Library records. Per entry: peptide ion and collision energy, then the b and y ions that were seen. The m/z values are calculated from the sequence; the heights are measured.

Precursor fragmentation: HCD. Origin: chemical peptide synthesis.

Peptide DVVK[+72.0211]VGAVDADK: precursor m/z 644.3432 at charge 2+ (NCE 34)
147.113; 28 <y1>
215.103; 58 <b2>
262.140; 12 <y2>
314.171; 15 <b3>
333.177; 20 <y3>
448.204; 30 <y4>
487.761; 5 <y9++>
514.287; 16 <b4>
537.295; 3 <y10++>
547.272; 13 <y5>
613.356; 1 <b5>
618.309; 12 <y6>
675.331; 100 <y7>
741.414; 1 <b7>
774.399; 90 <y8>
974.515; 47 <y9>
1073.584; 16 <y10>

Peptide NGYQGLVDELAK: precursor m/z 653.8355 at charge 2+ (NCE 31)
147.113; 45 <y1>
172.072; 45 <b2>
218.150; 16 <y2>
331.234; 4 <y3>
335.135; 47 <b3>
460.277; 8 <y4>
568.303; 34 <y10++>
575.304; 17 <y5>
633.299; 13 <b6>
674.372; 52 <y6>
844.477; 100 <y8>
972.536; 24 <y9>
1135.599; 12 <y10>
1192.621; 2 <y11>

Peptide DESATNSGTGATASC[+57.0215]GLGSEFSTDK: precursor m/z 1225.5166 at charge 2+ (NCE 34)
245.077; 31 <b2>
332.109; 18 <b3>
363.187; 24 <y3>
450.219; 44 <y4>
597.288; 40 <y5>
726.330; 26 <y6>
813.362; 23 <y7>
870.384; 100 <y8>
1040.490; 51 <y10>
1200.520; 31 <y11>
1287.552; 53 <y12>
1358.589; 21 <y13>
1459.637; 42 <y14>
1587.696; 29 <y16>

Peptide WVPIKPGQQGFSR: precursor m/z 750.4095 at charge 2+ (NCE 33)
175.119; 14 <y1>
262.151; 2 <y2>
286.155; 7 <b2>
438.720; 5 <y8++>
466.241; 1 <y4>
502.767; 29 <y9++>
559.309; 2 <y10++>
594.299; 1 <y5>
607.836; 41 <y11++>
657.370; 2 <y12++>
779.379; 5 <y7>
876.432; 100 <y8>
1004.527; 14 <y9>
1117.611; 4 <y10>
1214.664; 46 <y11>

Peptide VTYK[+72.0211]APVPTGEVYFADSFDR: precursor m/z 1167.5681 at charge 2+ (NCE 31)
175.119; 27 <y1>
201.123; 11 <b2>
290.146; 1 <y2>
364.187; 60 <b3>
437.214; 10 <y3>
524.246; 42 <y4>
564.303; 46 <b4>
635.340; 58 <b5>
639.273; 14 <y5>
703.815; 2 <y12++>
710.310; 13 <y6>
732.393; 9 <b6>
739.382; 3 <b13++>
752.341; 48 <y13++>
831.461; 6 <b7>
857.379; 28 <y7>
885.920; 5 <y16++>
985.978; 2 <y17++>
1020.442; 19 <y8>
1119.510; 16 <y9>
1248.553; 5 <y10>
1305.575; 17 <y11>
1406.622; 1 <y12>
1503.675; 80 <y13>
1699.796; 100 <y15>
1770.833; 26 <y16>
1970.949; 2 <y17>

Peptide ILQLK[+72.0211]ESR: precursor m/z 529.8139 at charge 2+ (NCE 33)
175.119; 7 <y1>
227.175; 17 <b2>
262.151; 18 <y2>
296.158; 3 <y4++>
352.701; 2 <y5++>
355.234; 12 <b3>
391.194; 18 <y3>
416.730; 4 <y6++>
468.318; 1 <b4>
473.272; 3 <y7++>
591.310; 36 <y4>
704.394; 63 <y5>
832.452; 100 <y6>
945.536; 28 <y7>